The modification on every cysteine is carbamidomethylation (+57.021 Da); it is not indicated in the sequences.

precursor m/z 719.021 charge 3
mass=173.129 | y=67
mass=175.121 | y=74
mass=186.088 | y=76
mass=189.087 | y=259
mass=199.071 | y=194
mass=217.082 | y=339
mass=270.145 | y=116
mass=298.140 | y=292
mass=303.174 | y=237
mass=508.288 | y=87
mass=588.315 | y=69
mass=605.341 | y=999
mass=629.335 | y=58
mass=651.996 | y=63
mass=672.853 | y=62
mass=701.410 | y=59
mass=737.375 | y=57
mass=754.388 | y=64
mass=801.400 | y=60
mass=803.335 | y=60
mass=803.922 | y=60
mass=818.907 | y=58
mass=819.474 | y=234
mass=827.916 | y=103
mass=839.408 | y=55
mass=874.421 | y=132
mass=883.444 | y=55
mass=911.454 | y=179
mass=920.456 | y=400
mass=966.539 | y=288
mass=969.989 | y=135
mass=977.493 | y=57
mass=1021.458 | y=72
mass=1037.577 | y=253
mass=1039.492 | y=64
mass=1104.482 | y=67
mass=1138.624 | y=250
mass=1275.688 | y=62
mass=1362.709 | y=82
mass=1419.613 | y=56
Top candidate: DTVGQYESHTAFTLPGLYR
Estimated confidence: very strong
Alternative assignments: none found
Modifications: none; Theoretical neutral mass: 2154.0382 Da; Residues whose order the peaks leave open: D1-T2, G4-Q5, Y6-E7, T13-L14, G16-Y18
Peaks accounted for:
y1 175.12
GQ internal 186.09
a2 189.09
b2-H2O 199.07
b2 217.08
b3-H2O 298.14
y5^2 303.17
y4 508.29
y5-NH3 588.32
y5 605.34
y11-H2O^2 629.34
y12-H2O^2 672.85
y13-H2O^2 737.38
y14-H2O^2 818.91
y7 819.47
y14^2 827.92
y16-H2O^2 911.45
y16^2 920.46
y8 966.54
y17^2 969.99
y9 1037.58
y10 1138.62
y11 1275.69
y12 1362.71
b13-H2O 1419.61

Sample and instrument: Proteolysis: trypsin. Note that the instrument was Q Exactive HF.